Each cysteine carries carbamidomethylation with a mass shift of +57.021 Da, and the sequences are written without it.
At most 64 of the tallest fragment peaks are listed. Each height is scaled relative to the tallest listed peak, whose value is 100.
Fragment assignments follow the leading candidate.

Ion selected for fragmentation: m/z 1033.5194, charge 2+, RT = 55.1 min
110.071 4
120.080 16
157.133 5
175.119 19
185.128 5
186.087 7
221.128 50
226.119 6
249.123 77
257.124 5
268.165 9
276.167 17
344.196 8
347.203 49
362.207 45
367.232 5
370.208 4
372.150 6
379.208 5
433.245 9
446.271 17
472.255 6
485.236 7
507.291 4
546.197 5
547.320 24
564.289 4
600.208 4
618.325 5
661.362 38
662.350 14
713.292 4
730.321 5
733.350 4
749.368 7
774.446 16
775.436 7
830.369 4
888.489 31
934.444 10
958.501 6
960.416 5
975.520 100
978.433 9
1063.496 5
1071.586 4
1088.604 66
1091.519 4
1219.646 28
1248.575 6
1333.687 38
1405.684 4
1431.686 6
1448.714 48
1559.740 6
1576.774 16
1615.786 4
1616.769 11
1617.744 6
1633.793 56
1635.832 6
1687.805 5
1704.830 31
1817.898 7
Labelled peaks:
imm. F	120.080
internal LA-CO	157.133
y1	175.119
internal LA	185.128
internal GQ	186.087
a2	221.128
b2	249.123
internal AGQ	257.124
y2	276.167
b3-H2O	344.196
y3	347.203
b3	362.207
internal LAGQ	370.208
internal AGQD	372.150
b4	433.245
y4	446.271
b5-H2O	472.255
y5	547.320
b6	618.325
y6	661.362
b7	733.350
y7	774.446
b8-NH3	830.369
y8	888.489
y9-NH3	958.501
b9-H2O	960.416
y9	975.520
b9	978.433
y10-NH3	1071.586
y10	1088.604
b10	1091.519
y11	1219.646
y12	1333.687
b13	1405.684
y13-NH3	1431.686
y13	1448.714
y14-NH3	1559.740
y14	1576.774
y15-H2O	1615.786
y15-NH3	1616.769
y15	1633.793
y16-NH3	1687.805
y16	1704.830
Possible identities:
#1 TFLAGQDNMLSNINTVATR, 99%
Monoisotopic mass: 2065.0262 Da
Precursor error: -1.0 ppm
Bonds covered: 17 of 18
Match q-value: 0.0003
Measured neutral mass: 2065.024 Da
Stretches of unproven order: T1-F2

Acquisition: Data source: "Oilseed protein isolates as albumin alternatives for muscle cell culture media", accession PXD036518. Sample conditions: organism: Brassica napus; material: rapeseed protein isolate; extract: alkaline extraction, acid precipitation, soluble at pH 7.2, ultrafiltration 3 kDa. Digestion protease: trypsin. The instrument in this experiment was Orbitrap Exploris 480; ions were fragmented by HCD.